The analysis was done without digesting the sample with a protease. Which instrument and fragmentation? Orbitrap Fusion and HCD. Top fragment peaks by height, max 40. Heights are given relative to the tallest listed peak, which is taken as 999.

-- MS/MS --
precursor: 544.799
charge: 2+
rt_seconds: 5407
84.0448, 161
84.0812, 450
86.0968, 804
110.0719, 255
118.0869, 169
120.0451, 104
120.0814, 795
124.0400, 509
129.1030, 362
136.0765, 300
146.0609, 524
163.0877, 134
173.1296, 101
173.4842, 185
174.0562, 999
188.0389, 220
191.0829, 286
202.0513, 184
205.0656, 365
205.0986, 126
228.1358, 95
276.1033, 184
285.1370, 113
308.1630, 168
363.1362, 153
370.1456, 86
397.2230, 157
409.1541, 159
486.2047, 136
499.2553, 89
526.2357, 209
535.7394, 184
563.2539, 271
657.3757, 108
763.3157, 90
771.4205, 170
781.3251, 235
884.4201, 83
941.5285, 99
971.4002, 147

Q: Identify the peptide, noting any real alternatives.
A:
  FGLNIFHQL (confident)

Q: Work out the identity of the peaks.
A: 86.10 [imm(L/I)], 120.08 [imm(F)], 110.07 [imm(H)], 771.42 [y6], 84.04 [imm(Q-NH3)], 397.22 [y3], 205.10 [b2], 657.38 [y5], 941.53 [y8]

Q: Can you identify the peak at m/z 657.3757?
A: m/z 657.3757 = y5; the last 5 residues (IFHQL), charge 1+.

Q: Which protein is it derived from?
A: Inhibitor of Bruton tyrosine kinase (IBTK, Q9P2D0), residues 253 to 261.